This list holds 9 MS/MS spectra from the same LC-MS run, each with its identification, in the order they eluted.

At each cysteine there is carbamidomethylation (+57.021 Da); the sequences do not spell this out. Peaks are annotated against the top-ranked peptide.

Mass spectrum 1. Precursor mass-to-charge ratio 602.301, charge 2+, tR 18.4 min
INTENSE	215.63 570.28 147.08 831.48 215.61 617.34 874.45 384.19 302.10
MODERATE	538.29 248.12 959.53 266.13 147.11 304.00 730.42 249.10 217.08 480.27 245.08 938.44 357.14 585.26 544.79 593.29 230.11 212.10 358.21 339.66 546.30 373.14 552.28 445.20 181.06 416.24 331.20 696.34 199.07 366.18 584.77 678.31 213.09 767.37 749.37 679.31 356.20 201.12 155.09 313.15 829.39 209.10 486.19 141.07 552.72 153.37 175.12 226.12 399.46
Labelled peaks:
- y1, 175.12
- int GAT-H2O, 212.10
- a2, 217.08
- int GAT, 230.11
- b2, 245.08
- b3, 302.10
- b4, 373.14
- y7^2, 416.24
- y9^2, 480.27
- y10^2, 544.79
- y4, 546.30
- precursor-H2O^2, 593.29
- y5, 617.34
- y6, 730.42
- y7, 831.48
- y9, 959.53
Hits:
1. DEGATLAENKR: 99%
Molecular formula: C48H82N16O20; Observed mass: 1202.587 Da

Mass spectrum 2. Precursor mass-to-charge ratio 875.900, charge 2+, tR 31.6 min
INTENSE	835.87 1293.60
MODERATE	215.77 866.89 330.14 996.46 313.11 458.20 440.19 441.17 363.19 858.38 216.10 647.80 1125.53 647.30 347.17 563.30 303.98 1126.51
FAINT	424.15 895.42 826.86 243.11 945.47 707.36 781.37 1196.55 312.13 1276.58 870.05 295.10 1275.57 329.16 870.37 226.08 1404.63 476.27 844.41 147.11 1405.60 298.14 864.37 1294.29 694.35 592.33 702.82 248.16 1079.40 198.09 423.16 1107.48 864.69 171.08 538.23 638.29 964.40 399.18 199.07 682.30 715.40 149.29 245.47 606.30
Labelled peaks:
- y1, 147.11
- b2-H2O, 198.09
- b2-NH3, 199.07
- b2, 216.10
- int NQ, 243.11
- int PAE, 298.14
- b3-H2O, 312.13
- b3-NH3, 313.11
- b3, 330.14
- y3, 363.19
- b4-H2O, 440.19
- b4-NH3, 441.17
- b4, 458.20
- y4, 476.27
- b5-NH3, 538.23
- y5, 563.30
- y12-H2O^2, 638.29
- y12^2, 647.30
- y12^2 13C, 647.80
- y6, 694.35
- y13-NH3^2, 702.82
- y7, 781.37
- precursor-H2O^2, 866.89
- y8, 895.42
- y9, 996.46
- y10-H2O, 1107.48
- y10, 1125.53
- y11, 1196.55
- y12-H2O, 1275.57
- y12-NH3, 1276.58
- y12, 1293.60
- y13-NH3, 1404.63
Hits:
1. QSNQPAETNSMSLSEK: 99%
Molecular formula: C69H115N21O30S; Observed mass: 1749.785 Da

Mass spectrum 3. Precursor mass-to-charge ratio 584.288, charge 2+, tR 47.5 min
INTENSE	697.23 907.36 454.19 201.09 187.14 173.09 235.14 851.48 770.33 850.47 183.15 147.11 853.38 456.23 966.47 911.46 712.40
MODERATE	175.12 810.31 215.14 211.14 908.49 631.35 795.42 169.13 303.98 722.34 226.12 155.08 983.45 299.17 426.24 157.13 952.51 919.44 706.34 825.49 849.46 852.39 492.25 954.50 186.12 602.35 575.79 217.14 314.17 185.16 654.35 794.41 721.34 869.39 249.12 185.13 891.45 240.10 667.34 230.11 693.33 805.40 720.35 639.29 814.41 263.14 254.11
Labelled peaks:
- a2, 157.13
- y1, 175.12
- b2, 185.13
- b3, 299.17
- y4, 492.25
- y5, 639.29
- y6-CH4SO, 706.34
- y6, 770.33
- y7-CH4SO, 805.40
- y7, 869.39
- y8-CH4SO, 919.44
- y8, 983.45
Hits:
1. LANVMM[+15.9949]GPYR: 85%
Molecular formula: C50H82N14O14S2; Observed mass: 1166.561 Da

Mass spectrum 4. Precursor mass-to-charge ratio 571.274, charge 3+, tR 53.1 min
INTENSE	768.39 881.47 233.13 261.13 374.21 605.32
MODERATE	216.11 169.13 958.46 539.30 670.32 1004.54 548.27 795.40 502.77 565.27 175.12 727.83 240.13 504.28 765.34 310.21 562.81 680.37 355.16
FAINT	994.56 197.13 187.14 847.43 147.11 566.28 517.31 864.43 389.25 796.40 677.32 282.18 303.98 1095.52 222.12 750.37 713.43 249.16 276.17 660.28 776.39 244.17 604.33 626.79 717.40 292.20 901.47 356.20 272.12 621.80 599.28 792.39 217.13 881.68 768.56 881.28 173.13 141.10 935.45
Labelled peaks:
- y1, 175.12
- b2-H2O, 240.13
- b3-H2O, 355.16
- y3, 389.25
- y4, 517.31
- y8^2, 548.27
- precursor-H2O^3, 565.27
- b5-H2O, 599.28
- y9^2, 621.80
- y10^2, 670.32
- y5, 680.37
- y11^2, 727.83
- y6, 795.40
- y7, 958.46
- y8, 1095.52
Hits:
1. EKDPFHYDYQTLR: 99%
Molecular formula: C78H110N20O24; Observed mass: 1710.800 Da
Probably mixed in: M[+15.9949]LLYTEVTR, 2+, precursor 571.30. Ions: b2 261.13, y2 276.17, b3 374.21, y4 504.28, y5 605.32, y6 768.39, y7 881.47, y8 994.56

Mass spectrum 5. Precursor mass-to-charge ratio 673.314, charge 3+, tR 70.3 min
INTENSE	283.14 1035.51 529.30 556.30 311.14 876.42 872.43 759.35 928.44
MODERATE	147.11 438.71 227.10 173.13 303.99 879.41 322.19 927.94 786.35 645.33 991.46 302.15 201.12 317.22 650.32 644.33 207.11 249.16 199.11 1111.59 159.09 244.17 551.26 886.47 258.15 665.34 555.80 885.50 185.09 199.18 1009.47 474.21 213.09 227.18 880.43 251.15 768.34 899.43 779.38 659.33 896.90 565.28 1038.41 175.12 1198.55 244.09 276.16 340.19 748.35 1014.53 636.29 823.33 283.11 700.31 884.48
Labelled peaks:
- y1, 175.12
- y2, 322.19
- y7^2, 438.71
- y4, 551.26
- y5, 650.32
- b7-H2O, 768.34
- y6, 779.38
- b7, 786.35
- y7, 876.42
- b8, 899.43
- y8, 991.46
- b9-H2O, 1009.47
Hits:
1. GLHEFDSLQDPEVNDFR: 99%
Molecular formula: C88H128N24O31; Observed mass: 2016.920 Da
Probably mixed in: FYYIDDPDGLK, 2+, precursor 673.32. Ions: y1 147.11, b2 311.14, y3 317.22, y5 529.30, y6 644.33, y7 759.35, y8 872.43, y10 1198.55

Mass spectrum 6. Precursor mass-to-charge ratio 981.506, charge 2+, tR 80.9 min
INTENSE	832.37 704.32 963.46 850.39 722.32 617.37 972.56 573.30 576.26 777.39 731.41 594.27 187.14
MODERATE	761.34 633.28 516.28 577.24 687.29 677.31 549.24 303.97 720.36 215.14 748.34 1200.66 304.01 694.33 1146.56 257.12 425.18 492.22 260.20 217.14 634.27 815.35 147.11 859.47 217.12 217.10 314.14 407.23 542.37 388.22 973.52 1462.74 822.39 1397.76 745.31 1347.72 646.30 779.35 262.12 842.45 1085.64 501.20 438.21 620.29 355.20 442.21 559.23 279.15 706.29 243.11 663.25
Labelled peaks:
- y1, 147.11
- a2, 187.14
- b2, 215.14
- y2, 260.20
- int AQN, 314.14
- b4-H2O, 355.20
- y3, 407.23
- y5, 617.37
- y6, 731.41
- b7-NH3, 745.31
- y7-NH3, 842.45
- y7, 859.47
- y8, 972.56
- y9, 1085.64
- y10, 1200.66
- y11, 1347.72
Hits:
1. TISAQNM[+15.9949]DILQNPLM[+15.9949]IK: 99%
Molecular formula: C83H144N22O28S2; Observed mass: 1960.997 Da

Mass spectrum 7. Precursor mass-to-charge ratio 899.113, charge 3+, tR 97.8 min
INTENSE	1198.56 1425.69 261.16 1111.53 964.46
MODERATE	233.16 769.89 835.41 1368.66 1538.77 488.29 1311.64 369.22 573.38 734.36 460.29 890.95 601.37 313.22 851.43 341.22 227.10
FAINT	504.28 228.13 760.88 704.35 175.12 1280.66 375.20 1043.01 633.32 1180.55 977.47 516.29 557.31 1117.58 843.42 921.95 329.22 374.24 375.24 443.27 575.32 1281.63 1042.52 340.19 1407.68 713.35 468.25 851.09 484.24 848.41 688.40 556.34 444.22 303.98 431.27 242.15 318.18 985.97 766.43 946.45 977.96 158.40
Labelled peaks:
- y1, 175.12
- y3, 369.22
- b5, 484.24
- y4, 516.29
- y6, 766.43
- y14^2, 848.41
- y21^3, 851.09
- y21^3 13C, 851.43
- y15^2, 921.95
- y16-NH3^2, 977.47
- y16^2, 985.97
- y17^2, 1042.52
- y17^2 13C, 1043.01
- y9, 1117.58
- y10, 1280.66
Hits:
1. GSPELQLQFSNDVYSTYHLFPPR: 90%
Molecular formula: C124H179N31O37; Observed mass: 2694.317 Da
Probably mixed in: LFIGGLSFETTEESLR, 2+, precursor 899.97. Ions: b2 261.16, b3 374.24, b4 431.27, b5 488.29, y4 504.28, b6 601.37, y5 633.32, b7 688.40, y6 734.36, y7 835.41, y8 964.46, y9 1111.53, y10 1198.56, y11 1311.64, y12 1368.66, y13 1425.69, y14 1538.77

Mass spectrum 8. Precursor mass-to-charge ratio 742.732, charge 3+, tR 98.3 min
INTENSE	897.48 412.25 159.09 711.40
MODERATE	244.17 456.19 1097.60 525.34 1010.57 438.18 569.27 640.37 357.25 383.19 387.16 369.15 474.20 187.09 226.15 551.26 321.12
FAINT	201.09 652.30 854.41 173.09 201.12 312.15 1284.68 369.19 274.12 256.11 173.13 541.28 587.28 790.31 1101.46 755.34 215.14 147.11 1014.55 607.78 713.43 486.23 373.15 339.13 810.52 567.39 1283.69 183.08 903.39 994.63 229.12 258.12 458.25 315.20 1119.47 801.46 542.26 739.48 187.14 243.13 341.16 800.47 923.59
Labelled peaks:
- y3, 357.25
- y5, 567.39
- b11-H2O^2, 607.78
- b12^2, 652.30
- y7, 739.48
- b7, 790.31
- y8, 810.52
- b8, 903.39
- y9, 923.59
- y10, 994.63
- b10-H2O, 1101.46
- b10, 1119.47
Hits:
1. RGTDECAIESIALAATPIPKL: 90%
Molecular formula: C96H164N26O32S; Observed mass: 2225.174 Da

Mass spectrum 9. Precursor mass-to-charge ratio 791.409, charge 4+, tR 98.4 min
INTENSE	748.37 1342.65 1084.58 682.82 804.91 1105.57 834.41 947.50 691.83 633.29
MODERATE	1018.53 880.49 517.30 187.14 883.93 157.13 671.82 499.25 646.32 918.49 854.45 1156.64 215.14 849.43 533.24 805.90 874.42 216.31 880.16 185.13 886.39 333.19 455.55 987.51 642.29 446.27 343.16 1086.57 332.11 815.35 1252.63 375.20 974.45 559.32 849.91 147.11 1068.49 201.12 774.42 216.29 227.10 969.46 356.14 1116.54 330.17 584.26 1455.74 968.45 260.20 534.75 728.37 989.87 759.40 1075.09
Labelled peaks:
- y1, 147.11
- int AL-CO, 157.13
- int AL, 185.13
- int PE, 227.10
- int PEE, 356.14
- y3, 375.20
- b16^3, 499.25
- y5, 559.32
- int PEELD, 584.26
- b14-H2O^2, 633.29
- b14^2, 642.29
- y12^2, 671.82
- b15-H2O^2, 682.82
- b15^2, 691.83
- y13^2, 728.37
- b16^2, 748.37
- y7, 759.40
- b17^2, 804.91
- b18^2, 854.45
- y8, 874.42
- y9, 987.51
- y19-H2O^2, 1018.53
- y10, 1116.54
- y12, 1342.65
- y13, 1455.74
Hits:
1. HYASHTGGAVGASSVLLVLPEELDAEALNNK: 90%
Molecular formula: C138H220N38O47; Observed mass: 3161.607 Da
Probably mixed in: SDEFSALCDLLGTR, 2+, precursor 792.37. Ions: b3 332.11, y3 333.19, y7 834.41, y8 947.50, y10 1105.57, y11 1252.63

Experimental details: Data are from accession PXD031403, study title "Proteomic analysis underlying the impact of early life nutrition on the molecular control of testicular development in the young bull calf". The sample was taken from Bos taurus. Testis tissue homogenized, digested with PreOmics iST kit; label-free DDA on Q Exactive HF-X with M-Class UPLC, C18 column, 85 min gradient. Recorded for this sample: material: testes parenchyma. Peptides were produced with trypsin as the protease. Tandem mass spectra were obtained by HCD.